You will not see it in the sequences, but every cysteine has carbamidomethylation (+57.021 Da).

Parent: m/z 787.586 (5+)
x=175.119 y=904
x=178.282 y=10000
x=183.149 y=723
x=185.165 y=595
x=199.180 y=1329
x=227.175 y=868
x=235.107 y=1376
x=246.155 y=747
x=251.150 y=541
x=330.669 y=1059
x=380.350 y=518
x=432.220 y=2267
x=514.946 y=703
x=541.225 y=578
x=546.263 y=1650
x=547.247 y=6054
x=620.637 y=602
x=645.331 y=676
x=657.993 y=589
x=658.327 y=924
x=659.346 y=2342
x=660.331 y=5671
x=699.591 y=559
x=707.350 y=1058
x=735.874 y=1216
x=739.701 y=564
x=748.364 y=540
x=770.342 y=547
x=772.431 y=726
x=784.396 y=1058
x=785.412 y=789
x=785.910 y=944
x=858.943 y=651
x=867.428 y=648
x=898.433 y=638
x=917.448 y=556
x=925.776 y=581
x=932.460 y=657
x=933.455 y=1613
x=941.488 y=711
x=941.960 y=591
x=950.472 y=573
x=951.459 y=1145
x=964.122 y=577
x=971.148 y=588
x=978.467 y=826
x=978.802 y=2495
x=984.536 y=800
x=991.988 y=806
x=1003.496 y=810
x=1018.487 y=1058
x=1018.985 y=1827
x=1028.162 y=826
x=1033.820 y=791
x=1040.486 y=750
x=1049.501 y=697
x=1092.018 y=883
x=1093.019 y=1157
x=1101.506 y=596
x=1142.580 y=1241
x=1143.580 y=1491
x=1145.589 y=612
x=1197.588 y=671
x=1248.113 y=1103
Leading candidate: LINKETGEVKDQDVFM(ox)GDFPIM(ox)TDTGTFIINGAER
Match confidence: 90%
PTMs: oxidation on M16 and oxidation on M22; Chemical formula: C171H269N43O59S2; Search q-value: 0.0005; Order not fixed by the main ion series: N3-V9, K10-D13, G17-D18, P20-F28, G32-E34
Interpreted peaks: 175.119 (y1), 199.180 (a2), 227.175 (b2), 432.220 (y4), 546.263 (y5), 659.346 (y6), 735.874 (b13^2), 772.431 (y7), 785.412 (b14^2), 785.910 (b14^2 isotope), 858.943 (b15^2), 867.428 (y16-H2O^2), 932.460 (b16^2), 984.536 (b9), 1018.487 (b18^2), 1018.985 (b18^2 isotope), 1092.018 (b19^2)

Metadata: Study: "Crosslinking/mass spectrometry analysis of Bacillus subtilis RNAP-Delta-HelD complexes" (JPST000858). Crosslinking mass spectrometry was used to probe how binding of the delta subunit and HelD reshapes Bacillus subtilis RNA polymerase. RNAP purified from a helD/rpoE deletion strain was assembled alone, with delta, with HelD, or with both. Each complex was crosslinked with sulfo-SDA and analysed unfractionated and as size-exclusion fractions enriched for crosslinked peptides. Proteins were proteolysed with trypsin. MS/MS acquired on Orbitrap Fusion Lumos.